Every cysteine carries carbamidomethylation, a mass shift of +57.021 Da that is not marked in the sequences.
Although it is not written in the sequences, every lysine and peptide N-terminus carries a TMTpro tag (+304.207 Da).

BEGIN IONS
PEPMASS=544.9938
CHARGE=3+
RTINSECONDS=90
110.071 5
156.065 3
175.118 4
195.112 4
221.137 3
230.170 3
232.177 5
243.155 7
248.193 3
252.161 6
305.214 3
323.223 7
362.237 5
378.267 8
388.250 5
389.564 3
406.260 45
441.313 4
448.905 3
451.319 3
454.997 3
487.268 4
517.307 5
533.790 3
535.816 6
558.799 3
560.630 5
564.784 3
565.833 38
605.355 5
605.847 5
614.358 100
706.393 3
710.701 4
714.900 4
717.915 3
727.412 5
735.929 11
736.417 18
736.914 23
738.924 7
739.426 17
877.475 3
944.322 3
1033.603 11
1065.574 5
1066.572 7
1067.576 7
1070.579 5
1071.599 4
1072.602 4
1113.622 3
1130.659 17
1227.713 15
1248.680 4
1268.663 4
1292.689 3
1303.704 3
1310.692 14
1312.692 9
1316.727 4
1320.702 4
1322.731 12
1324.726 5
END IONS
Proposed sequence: TPPPSQGKGR (strong)
Molecular formula: C59[13C]14H123N17[15N]4O20
Calculated monoisotopic mass: 1631.9604 Da
Protein's organism: Homo sapiens
Precursor neutral mass: 1631.960 Da
Residues the ladder does not order: P4-G9
Fragment assignments: y1 175.118, y7 1033.603, y7(2+) 517.307, y8 1130.659, y8(2+) 565.833, y9 1227.713, y9(2+) 614.358, b1 406.260, y8-NH3 1113.622, y9-H2O(2+) 605.355, y9-NH3(2+) 605.847, a1 378.267, PP internal 195.112, whole tag 305.214

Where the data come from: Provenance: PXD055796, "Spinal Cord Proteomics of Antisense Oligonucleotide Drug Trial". The sample originates from Homo sapiens. Sample conditions: run type: fraction series; material: spinal cord tissue; extract: high-pH reversed-phase peptide fraction; fraction: 05. Protease used: trypsin. Fragment spectra were generated by HCD and measured on Orbitrap Astral.